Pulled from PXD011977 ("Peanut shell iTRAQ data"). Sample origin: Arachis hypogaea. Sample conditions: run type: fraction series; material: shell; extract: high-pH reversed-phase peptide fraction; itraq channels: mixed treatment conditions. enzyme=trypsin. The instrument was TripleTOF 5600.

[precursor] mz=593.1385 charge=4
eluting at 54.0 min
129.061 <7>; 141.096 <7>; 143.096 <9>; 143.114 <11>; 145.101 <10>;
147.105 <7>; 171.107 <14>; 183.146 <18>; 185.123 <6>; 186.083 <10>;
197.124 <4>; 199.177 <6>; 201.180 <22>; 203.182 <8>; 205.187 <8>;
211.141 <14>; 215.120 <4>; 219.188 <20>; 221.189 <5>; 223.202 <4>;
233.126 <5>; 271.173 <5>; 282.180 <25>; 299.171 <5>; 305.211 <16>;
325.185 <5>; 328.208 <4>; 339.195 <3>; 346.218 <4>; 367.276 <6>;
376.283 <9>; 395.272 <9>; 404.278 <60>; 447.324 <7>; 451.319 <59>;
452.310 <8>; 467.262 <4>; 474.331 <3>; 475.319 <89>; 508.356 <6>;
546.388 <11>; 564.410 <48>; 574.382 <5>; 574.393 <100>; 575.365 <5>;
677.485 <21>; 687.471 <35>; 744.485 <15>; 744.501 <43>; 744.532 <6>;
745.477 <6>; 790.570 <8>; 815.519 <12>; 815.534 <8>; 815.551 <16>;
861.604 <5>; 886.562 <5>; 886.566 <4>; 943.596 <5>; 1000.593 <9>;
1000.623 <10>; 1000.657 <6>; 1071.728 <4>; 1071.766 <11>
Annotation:
ion	m/z
int. PLA	282.180
int. IGQ	299.171
cleaved tag	305.211
a1	376.283
b1	404.278
a2	447.324
y1	451.319
b2	475.319
a3	546.388
y2	564.410
b3	574.382
y3	677.485
b4	687.471
b5	744.485
y4	790.570
b6	815.534
y5	861.604
b7	886.566
b8	943.596
b9	1000.623
y7	1071.728
Best hit: (+304.21)-VAVLGAAGGIGQPLALLIK(+304.21) (prob. 99%)
Elemental formula: C96[13C]14H193N27[15N]2O27
Monoisotopic mass: 2368.5031 Da
Precursor mass error: +9.2 ppm
Share of listed intensity explained: 49%
Order not fixed by the main ion series: I10-Q12, P13-L14